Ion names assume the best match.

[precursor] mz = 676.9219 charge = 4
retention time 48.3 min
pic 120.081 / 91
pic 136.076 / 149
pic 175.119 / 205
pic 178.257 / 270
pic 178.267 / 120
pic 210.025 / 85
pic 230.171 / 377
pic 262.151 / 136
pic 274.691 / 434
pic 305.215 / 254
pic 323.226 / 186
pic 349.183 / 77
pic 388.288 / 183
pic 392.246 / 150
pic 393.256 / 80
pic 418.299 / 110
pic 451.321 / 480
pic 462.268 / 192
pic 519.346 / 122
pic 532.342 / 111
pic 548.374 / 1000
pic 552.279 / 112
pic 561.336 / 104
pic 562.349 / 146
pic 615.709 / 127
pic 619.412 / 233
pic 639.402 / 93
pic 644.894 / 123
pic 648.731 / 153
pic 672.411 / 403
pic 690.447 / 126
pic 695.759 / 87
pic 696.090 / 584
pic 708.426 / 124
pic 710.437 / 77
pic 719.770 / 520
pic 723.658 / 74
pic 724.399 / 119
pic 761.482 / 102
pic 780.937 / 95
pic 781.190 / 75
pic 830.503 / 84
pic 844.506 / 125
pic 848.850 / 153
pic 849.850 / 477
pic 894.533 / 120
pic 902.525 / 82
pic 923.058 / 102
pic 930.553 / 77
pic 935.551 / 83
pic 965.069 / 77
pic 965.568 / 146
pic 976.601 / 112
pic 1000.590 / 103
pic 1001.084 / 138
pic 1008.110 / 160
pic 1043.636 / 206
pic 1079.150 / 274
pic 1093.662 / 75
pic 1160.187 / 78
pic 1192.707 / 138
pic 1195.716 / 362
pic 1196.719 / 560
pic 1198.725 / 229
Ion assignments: 548.374 y2, 696.090 b14³⁺, 719.770 b15³⁺, 451.321 y1, 274.691 y2²⁺, 672.411 b13³⁺, 1079.150 b15²⁺, 305.215 whole tag, 619.412 y3, 1043.636 b14²⁺, 1008.110 b13²⁺, 648.731 b12³⁺, 562.349 internal EK[TMTpro], 615.709 b11³⁺, 690.447 y4, 519.346 b2, 923.058 b11²⁺, 761.482 y5, 830.503 b9-NH3²⁺, 1093.662 y15²⁺
Candidate: [TMTpro]-TIPITREEK[TMTpro]PAVAAAPK[TMTpro] (90%)
Monoisotopic mass: 2703.6469 Da; Error: +4.3 ppm; Bonds covered: 7 of 16; Protein's organism: Mus musculus; Observed mass: 2703.658 Da; Order not fixed by the main ion series: T1-I2, P3-A11

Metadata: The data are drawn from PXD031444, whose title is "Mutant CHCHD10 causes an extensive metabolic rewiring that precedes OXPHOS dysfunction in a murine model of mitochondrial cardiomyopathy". Origin (species): Mus musculus. Sample details: material: heart. The peptides result from digestion with trypsin. Fragmentation: HCD; instrument: Orbitrap Fusion Lumos.